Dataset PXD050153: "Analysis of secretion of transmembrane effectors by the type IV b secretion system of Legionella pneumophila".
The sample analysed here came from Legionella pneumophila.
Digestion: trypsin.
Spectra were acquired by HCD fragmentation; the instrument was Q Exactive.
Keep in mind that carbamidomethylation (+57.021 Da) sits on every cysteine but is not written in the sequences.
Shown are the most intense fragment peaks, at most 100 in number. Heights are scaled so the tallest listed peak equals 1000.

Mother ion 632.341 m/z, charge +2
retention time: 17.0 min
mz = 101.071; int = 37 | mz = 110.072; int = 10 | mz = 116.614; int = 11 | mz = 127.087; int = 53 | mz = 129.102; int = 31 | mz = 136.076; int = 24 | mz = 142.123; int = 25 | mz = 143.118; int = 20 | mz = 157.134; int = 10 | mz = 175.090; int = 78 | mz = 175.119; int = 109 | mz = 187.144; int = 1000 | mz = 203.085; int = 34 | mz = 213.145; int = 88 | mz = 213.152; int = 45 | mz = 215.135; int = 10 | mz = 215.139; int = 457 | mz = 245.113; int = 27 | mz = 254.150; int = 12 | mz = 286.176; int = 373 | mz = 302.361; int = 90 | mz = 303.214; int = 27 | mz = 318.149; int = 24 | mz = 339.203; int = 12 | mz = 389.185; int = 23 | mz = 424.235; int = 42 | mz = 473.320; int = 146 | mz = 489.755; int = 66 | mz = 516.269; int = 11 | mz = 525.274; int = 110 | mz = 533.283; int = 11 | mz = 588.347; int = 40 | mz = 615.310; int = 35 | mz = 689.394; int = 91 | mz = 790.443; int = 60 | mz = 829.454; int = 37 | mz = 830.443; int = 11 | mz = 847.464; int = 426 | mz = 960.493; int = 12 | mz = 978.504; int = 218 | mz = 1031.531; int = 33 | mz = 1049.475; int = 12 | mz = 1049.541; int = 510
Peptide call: TIAMGTTDGLKR (secure)
Molecular formula: C52H94N16O18S | Calculated mass: 1262.6653 Da | Intensity explained: 86% | Bond coverage: 9 of 11 | Protein's organism: Legionella pneumophila | Order taken from the database: T1-I2, G9-L10
Identified fragments:
175.090	internal AM-28
175.119	y1
187.144	a2
203.085	internal AM
215.139	b2
286.176	b3
303.214	y2
424.235	y8^2+
473.320	y4
489.755	y9^2+
516.269	y10-18^2+
525.274	y10^2+
588.347	y5
689.394	y6
790.443	y7
829.454	y8-18
830.443	y8-17
847.464	y8
960.493	y9-18
978.504	y9
1031.531	y10-18
1049.541	y10